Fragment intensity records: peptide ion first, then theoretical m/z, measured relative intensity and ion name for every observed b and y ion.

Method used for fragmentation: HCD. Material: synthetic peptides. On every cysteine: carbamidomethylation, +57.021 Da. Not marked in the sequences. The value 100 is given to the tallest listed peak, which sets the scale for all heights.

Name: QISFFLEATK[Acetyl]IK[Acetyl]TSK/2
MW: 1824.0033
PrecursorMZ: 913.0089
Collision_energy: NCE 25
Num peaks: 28
147.11 5 y1
234.14 18 y2
242.15 47 b2
329.18 17 b3
335.19 41 y3
476.25 9 b4
505.30 46 y4
618.38 34 y5
623.32 21 b5
675.39 4 y11^2+
736.40 14 b6
748.92 2 y12^2+
788.49 29 y6
792.44 1 y13^2+
796.44 1 b13^2+
865.45 9 b7
889.54 54 y7
936.48 9 b8
960.57 77 y8
1037.53 4 b9
1089.61 100 y9
1202.70 80 y10
1207.64 5 b10
1320.72 5 b11
1349.77 47 y11
1490.83 2 b12
1496.84 18 y12
1583.87 50 y13

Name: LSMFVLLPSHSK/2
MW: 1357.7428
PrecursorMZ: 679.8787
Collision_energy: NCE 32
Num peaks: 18
147.11 5 y1
201.12 16 b2
234.14 3 y2
332.16 10 b3
371.20 12 y3
458.24 6 y4
479.23 9 b4
514.30 2 y9^2+
555.29 100 y5
578.30 8 b5
579.82 2 y10^2+
668.37 35 y6
691.38 4 b6
781.46 58 y7
880.53 38 y8
1027.59 28 y9
1158.63 6 y10
1245.67 4 y11

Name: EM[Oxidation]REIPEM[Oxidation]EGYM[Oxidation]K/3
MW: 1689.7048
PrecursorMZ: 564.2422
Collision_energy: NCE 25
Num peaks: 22
147.11 4 y1
277.09 2 b2
281.62 4 b4^2+
294.15 3 y2
338.16 12 b5^2+
386.69 7 b6^2+
395.66 10 y6^2+
451.21 5 b7^2+
457.21 2 y3
508.71 100 y8^2+
514.23 16 y4
524.73 6 b8^2+
562.23 12 b4
589.25 2 b9^2+
643.28 18 y5
675.31 59 b5
707.82 3 y11^2+
781.34 1 y12^2+
790.31 18 y6
901.41 5 b7
919.35 7 y7
1016.41 24 y8

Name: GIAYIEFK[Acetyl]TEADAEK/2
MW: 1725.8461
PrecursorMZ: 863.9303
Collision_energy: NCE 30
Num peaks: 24
147.11 10 y1
171.11 31 b2
242.15 76 b3
276.16 5 y2
347.19 12 y3
405.21 42 b4
462.22 15 y4
518.30 7 b5
533.26 20 y5
540.76 5 y9^2+
605.29 1 y10^2+
647.34 4 b6
661.83 4 y11^2+
662.30 19 y6
743.36 5 y12^2+
763.35 55 y7
794.41 4 b7
933.45 38 y8
964.51 2 b8
1080.52 70 y9
1209.56 100 y10
1322.65 54 y11
1485.71 14 y12
1556.75 9 y13

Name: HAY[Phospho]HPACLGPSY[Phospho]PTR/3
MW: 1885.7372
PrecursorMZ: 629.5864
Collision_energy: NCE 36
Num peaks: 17
175.12 43 y1
295.10 34 b4^2+
343.63 25 b5^2+
373.22 32 y3
379.14 57 b6^2+
400.67 38 y6^2+
452.13 35 b3
459.16 39 b7^2+
515.70 8 b8^2+
544.21 14 b9^2+
589.19 100 b4
703.28 37 y5
757.28 23 b6
800.33 68 y6
857.36 79 y7
970.44 26 y8
1130.47 14 y9